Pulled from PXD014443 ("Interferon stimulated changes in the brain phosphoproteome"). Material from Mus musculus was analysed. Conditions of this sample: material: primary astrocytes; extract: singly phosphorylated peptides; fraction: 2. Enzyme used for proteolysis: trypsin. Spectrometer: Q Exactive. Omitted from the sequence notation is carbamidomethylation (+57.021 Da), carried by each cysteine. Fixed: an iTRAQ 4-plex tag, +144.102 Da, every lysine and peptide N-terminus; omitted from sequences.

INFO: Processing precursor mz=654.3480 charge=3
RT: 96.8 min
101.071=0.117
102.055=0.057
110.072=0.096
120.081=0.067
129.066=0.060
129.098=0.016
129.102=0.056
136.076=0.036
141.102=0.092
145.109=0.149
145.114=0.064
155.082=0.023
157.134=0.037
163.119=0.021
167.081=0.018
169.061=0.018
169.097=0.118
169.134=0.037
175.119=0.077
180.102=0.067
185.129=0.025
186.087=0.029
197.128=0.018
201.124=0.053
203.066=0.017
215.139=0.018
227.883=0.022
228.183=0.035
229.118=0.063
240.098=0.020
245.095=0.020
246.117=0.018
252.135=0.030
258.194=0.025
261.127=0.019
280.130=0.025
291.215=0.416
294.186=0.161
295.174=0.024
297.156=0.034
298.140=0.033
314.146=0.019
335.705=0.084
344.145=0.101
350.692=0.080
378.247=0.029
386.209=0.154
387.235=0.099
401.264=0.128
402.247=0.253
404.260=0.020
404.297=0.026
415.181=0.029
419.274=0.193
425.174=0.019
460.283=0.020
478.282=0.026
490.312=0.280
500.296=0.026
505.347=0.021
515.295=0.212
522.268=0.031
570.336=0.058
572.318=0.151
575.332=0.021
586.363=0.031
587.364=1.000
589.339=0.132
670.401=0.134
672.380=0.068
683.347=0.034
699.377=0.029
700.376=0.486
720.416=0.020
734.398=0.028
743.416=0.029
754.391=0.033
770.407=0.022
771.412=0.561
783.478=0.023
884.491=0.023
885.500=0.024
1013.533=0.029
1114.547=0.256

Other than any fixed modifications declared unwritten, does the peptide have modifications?
Yes, this peptide carries oxidation on M11.

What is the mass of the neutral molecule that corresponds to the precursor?
1960.022 Da. Working: subtract the proton mass 1.00728 from the m/z, then multiply by 3.

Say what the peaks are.
y1 at 291.215; y2 at 419.274; y3 at 490.312; y4 at 587.364; y4^2+ at 294.186; y5 at 734.398; b1 at 258.194; b2 at 387.235; b3 at 515.295; b4 at 572.318; b5 at 700.376; b6 at 771.412; b7 at 884.491; b9 at 1114.547; y2-H2O at 401.264; y2-NH3 at 402.247; y4-NH3 at 570.336; y5-CH4SO at 670.401; y8-CH4SO at 1013.533; b5-NH3 at 683.347; b6-NH3 at 754.391; a5 at 672.380; a6 at 743.416; int PA-CO at 141.102; int AI-CO at 157.134; int PA at 169.097; int AI at 185.129; int QG at 186.087; int ID-CO at 201.124; int ID at 229.118; int M(+15.99)P at 245.095; int LM(+15.99) at 261.127; int PAQ at 297.156; int QGQ at 314.146; int IDD at 344.145; int AIDD at 415.181; immonium Q at 101.071; immonium E at 102.055; whole tag at 145.109; b7 13C at 885.500

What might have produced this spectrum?
LEQGQAIDDLM(+15.99)PAQK (99%)

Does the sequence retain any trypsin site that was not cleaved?
Missed sites: 0.

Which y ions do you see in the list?
y1, y2, y3, y4 and y5.

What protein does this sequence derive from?
Creatine kinase B-type (Ckb, Q04447), residues 367 to 381.

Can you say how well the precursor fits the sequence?
A theoretical m/z of 654.3466 puts the error at +2.2 ppm.